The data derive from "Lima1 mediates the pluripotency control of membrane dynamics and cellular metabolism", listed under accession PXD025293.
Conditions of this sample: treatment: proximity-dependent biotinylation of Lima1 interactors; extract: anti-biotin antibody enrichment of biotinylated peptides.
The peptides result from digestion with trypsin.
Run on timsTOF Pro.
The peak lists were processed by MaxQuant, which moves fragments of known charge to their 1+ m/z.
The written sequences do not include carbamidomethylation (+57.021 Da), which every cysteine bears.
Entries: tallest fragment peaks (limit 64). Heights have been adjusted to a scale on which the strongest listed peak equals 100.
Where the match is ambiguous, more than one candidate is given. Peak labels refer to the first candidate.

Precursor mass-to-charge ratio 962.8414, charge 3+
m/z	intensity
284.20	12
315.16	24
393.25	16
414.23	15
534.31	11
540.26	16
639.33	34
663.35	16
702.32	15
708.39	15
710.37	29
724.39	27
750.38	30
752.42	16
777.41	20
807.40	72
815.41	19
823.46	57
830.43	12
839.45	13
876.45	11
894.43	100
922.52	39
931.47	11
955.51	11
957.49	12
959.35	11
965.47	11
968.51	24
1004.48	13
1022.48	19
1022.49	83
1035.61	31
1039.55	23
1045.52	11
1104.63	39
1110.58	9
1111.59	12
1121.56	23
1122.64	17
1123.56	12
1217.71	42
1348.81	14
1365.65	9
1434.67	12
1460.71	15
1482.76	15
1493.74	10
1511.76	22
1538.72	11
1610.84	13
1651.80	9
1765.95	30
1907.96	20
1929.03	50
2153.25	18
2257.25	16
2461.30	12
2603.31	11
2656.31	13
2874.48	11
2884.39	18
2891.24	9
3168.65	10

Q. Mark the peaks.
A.
ion	m/z
b3	284.20
int(VQS)	315.16
y4	534.31
int(PVDEV)	540.26
int(PVDEVV)	639.33
y5	663.35
b7	724.39
y6	750.38
y7	807.40
b8	823.46
y8	894.43
b9	922.52
y9-H2O	1004.48
y9	1022.49
b10	1035.61
b11-H2O	1104.63
y10	1121.56
b11	1122.64
b12-H2O	1217.71
b13	1348.81
y13-NH3	1434.67
y14	1538.72
y15	1651.80
b17	1765.95
y24	2603.31
y25-H2O	2656.31

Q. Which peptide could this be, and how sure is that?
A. VIAPVDEVVISILSSNEVQSGSEM(+15.99)VLR
Match probability: 99%
Runners-up: n/a

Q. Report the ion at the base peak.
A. The peak at m/z 894.43 belongs to y8, i.e. the last 8 residues (SGSEMVLR), charge 1+.

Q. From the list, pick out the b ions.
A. b3, b7, b8, b9, b10, b11, b13 and b17.